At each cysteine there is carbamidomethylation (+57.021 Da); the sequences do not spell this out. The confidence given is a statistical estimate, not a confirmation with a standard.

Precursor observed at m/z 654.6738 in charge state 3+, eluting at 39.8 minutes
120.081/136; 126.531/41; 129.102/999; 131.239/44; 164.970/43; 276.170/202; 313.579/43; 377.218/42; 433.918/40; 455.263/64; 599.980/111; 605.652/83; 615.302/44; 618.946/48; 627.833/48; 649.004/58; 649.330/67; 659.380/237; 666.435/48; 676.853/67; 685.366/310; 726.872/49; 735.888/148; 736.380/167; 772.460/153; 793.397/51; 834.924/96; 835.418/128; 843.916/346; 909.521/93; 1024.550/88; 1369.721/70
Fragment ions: 120.08: imm. F, 276.17: b2, 377.22: b3, 455.26: y8 2+, 605.65: y16 3+, 627.83: y11-H2O 2+, 649.00: precursor-NH3 3+, 659.38: y6, 676.85: y12-NH3 2+, 685.37: y12 2+, 726.87: y13-H2O 2+, 735.89: y13 2+, 772.46: y7, 793.40: y14 2+, 834.92: y15-H2O 2+, 835.42: y15-NH3 2+, 843.92: y15 2+, 909.52: y8, 1024.55: y9, 1369.72: y12
Candidate: FKTDTPTFDHINSLVAR (almost certain, 99%)
PTMs: none
Theoretical neutral mass: 1961.0007 Da
Cleavages seen: 9 of 16
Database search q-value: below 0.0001
Stretches of unproven order: P6-F8, N12-R17

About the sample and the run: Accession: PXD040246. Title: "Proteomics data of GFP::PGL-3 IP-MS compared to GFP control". Species sampled: Caenorhabditis elegans. Recorded for this sample: material: embryos; treatment: heat stress (26 °C); extract: GFP-Trap immunoprecipitation. Enzyme: trypsin. How were the spectra acquired? On Orbitrap Exploris 480, using HCD.